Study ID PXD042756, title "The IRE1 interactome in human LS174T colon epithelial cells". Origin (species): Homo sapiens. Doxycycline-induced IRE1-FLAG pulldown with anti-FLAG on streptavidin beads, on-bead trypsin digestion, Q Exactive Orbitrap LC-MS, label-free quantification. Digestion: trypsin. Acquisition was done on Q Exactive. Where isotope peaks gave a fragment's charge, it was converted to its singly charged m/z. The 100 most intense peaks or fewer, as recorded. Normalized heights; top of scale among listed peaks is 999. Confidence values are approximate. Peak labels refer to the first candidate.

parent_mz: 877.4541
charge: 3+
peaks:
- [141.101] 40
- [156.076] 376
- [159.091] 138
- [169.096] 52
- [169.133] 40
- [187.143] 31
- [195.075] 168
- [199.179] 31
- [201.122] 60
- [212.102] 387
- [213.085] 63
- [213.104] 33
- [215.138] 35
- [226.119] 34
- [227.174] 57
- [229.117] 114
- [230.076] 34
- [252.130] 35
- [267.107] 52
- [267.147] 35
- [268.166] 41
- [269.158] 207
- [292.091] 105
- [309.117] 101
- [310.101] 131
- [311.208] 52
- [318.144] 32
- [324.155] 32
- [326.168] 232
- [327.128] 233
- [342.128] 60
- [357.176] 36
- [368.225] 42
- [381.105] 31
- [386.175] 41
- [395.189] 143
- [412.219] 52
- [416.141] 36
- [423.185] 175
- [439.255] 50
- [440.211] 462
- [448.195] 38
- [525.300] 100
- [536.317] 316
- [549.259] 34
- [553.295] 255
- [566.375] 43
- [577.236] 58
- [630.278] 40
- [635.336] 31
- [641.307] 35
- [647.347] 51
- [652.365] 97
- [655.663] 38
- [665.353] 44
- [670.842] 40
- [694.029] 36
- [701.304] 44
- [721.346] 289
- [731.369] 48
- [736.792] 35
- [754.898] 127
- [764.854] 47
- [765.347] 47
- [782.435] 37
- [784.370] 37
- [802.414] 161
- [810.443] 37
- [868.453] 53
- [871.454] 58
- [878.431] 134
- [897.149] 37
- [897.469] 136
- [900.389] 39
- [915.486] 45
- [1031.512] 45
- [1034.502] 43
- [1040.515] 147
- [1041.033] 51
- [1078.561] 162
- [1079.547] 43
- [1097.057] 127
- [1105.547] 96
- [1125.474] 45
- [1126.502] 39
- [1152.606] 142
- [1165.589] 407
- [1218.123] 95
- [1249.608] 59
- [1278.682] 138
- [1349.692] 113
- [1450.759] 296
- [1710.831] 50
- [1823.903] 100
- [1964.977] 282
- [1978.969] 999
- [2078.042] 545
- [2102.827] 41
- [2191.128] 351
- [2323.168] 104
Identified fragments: 156.076 (y1) | 269.158 (y2) | 368.225 (y3) | 536.317 (y5) | 665.353 (y6) | 802.414 (y7) | 1078.561 (y9) | 1165.589 (y10) | 1278.682 (y11) | 1450.759 (y13) | 1978.969 (y18) | 2078.042 (y19) | 2191.128 (y20) | 1152.606 (y21^2) | 212.102 (b2) | 327.128 (b3) | 440.211 (b4) | 553.295 (b5) | 652.365 (b6) | 647.347 (y6-H2O) | 195.075 (b2-NH3) | 309.117 (b3-H2O) | 310.101 (b3-NH3) | 423.185 (b4-NH3) | 635.336 (b6-NH3) | 412.219 (a4) | 525.300 (a5) | 871.454 (precursor-H2O^3) | 141.101 (internal PA-CO) | 169.096 (internal PA) | 187.143 (internal LT-CO) | 199.179 (internal IL-CO) | 201.122 (internal LS) | 213.085 (internal PD) | 215.138 (internal LT) | 227.174 (internal IL) | 229.117 (internal DI) | 230.076 (internal ND) | 267.107 (internal HE) | 268.166 (internal PAV) | 326.168 (internal PDI) | 416.141 (internal GEND) | 439.255 (internal PDIL) | 213.104 (b2 isotope)
Peptide: NPDILVGENDLTALSYLHEPAVLH, 99%
Modifications: none
Theoretical neutral mass: 2629.3388 Da
Precursor mass error: +0.6 ppm
Intensity explained: 66%
Bond coverage: 15 of 23
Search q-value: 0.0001
Peptide ends: one end was not made by the enzyme